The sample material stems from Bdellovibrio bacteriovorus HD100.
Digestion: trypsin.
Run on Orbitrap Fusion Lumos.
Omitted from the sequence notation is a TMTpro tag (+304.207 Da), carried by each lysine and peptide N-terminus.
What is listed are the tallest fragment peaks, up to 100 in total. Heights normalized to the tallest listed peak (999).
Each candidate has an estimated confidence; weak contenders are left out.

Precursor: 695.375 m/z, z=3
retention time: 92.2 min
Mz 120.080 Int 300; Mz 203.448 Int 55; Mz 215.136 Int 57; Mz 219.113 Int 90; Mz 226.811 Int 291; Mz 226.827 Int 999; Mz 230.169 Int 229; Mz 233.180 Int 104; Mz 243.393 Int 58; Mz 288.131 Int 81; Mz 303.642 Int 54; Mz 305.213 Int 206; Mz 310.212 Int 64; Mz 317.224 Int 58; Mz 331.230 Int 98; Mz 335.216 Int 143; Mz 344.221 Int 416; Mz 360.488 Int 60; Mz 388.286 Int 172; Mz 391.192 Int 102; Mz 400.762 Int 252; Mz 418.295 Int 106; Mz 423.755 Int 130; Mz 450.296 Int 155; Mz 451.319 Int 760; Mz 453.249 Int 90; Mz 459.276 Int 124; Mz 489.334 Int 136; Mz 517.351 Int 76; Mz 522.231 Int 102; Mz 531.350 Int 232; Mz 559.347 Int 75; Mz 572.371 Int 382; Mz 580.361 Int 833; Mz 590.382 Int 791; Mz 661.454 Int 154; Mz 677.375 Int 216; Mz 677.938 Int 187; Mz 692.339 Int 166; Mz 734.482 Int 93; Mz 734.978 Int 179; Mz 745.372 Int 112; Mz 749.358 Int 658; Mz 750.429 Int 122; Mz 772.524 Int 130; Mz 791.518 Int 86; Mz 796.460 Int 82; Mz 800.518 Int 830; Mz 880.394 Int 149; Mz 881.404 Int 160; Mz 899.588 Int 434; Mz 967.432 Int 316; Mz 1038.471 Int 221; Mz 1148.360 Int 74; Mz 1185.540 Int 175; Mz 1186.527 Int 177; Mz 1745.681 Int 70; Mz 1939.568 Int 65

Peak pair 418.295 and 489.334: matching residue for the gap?
The difference is 71.039, which corresponds to alanine (A), residue mass 71.037.

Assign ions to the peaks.
391.192 y(3), 522.231 y(4), 692.339 y(6), 749.358 y(7), 880.394 y(8), 967.432 y(9), 1038.471 y(10), 1185.540 y(11), 418.295 b(1), 489.334 b(2), 590.382 b(3), 800.518 b(5), 899.588 b(6), 572.371 b(3)-H2O, 772.524 a(5), 310.212 int(PLV), 120.080 Imm-F, 305.213 intact tag, 881.404 y(8) isotope

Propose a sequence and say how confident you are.
LATPLVFASMGGLMSER (0.99)

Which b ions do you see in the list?
b1, b2, b3, b5 and b6.

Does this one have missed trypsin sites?
None present.

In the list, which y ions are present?
y3, y4, y6, y7, y8, y9, y10 and y11.